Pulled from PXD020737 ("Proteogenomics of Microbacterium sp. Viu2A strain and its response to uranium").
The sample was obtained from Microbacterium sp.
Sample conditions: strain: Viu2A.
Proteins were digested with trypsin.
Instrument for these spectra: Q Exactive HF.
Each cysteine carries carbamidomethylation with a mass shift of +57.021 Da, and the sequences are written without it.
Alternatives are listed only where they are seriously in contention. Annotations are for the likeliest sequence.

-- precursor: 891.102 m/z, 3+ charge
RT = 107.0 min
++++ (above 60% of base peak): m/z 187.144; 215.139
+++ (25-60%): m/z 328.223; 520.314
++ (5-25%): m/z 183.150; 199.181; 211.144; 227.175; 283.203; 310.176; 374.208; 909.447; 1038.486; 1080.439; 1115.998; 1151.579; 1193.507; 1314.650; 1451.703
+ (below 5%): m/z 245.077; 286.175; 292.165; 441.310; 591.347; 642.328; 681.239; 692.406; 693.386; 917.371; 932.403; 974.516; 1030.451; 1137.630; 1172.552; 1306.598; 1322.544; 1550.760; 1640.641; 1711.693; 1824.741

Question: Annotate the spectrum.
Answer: y2 +YK = 310.176, y4 +PI = 520.314, y5 +A = 591.347, y6 +T = 692.406, y8 +GC = 909.447, y9 +E = 1038.486, y10 +I = 1151.579, y11 +Y = 1314.650, y12 +H = 1451.703, y13 +V = 1550.760, y19^2+ = 1115.998, y20^2+ +I = 1172.552, b2 +TL = 215.139, b3 +I = 328.223, b4 +I = 441.310, y2-H2O = 292.165, a2 = 187.144, internal-PI-CO = 183.150, internal-LI-CO = 199.181, internal-PI = 211.144, internal-LI = 227.175, internal-DE = 245.077, internal-PIY = 374.208

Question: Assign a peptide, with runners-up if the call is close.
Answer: TLIIADEDSYVHYIEGCTAPIYK
Estimated confidence: almost certain, 99%
Also possible: nothing close

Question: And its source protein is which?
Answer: Fe-S cluster assembly protein SufB (RSA3_12935, A0A147F5H7, Microbacterium testaceum), residues 222 to 244; it is shared, with other genes numbering 5.

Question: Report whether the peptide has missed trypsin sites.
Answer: Missed sites: 0.